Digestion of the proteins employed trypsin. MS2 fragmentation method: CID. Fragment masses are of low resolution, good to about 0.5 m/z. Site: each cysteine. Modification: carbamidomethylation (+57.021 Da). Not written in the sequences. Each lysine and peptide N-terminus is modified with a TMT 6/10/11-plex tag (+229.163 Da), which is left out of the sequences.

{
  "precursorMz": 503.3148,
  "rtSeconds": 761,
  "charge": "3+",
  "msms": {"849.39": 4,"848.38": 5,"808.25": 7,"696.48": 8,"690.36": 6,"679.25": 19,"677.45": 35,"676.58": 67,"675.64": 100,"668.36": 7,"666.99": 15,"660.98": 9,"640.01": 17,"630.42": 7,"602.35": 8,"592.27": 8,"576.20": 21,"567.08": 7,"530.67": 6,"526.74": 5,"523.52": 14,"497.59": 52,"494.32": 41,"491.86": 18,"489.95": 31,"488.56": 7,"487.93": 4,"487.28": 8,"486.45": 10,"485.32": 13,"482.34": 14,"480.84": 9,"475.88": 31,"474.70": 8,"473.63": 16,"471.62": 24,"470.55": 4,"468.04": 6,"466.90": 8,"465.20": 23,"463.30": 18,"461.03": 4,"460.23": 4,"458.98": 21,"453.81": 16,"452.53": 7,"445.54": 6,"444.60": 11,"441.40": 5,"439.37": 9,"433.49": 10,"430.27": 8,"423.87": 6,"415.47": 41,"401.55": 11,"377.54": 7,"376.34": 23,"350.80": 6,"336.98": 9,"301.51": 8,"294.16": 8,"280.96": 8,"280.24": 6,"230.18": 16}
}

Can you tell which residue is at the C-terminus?
Lysine [K].

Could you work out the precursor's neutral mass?
1506.923 Da, the result of (m/z minus 1.00728) times 3.

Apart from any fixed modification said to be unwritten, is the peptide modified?
No.

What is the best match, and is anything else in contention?
KIESESK
ID confidence: 99%
Also possible: none

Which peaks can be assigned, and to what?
{"497.59": "parent-H2O+++", "415.47": "b3++", "376.34": "y1", "458.98": "b4++", "679.25": "y4", "463.30": "y2", "523.52": "b5++", "592.27": "y3", "294.16": "b1++", "377.54": "y1 iso1"}

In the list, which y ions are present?
y1, y2, y3 and y4.

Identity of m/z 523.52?
m/z 523.52 is due to b5++, that is, the first 5 residues (KIESE), charge 2+.

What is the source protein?
Adenomatous polyposis coli protein (APC, P25054), residues 2180 to 2186.

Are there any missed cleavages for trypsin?
Total missed: 1 (after K1).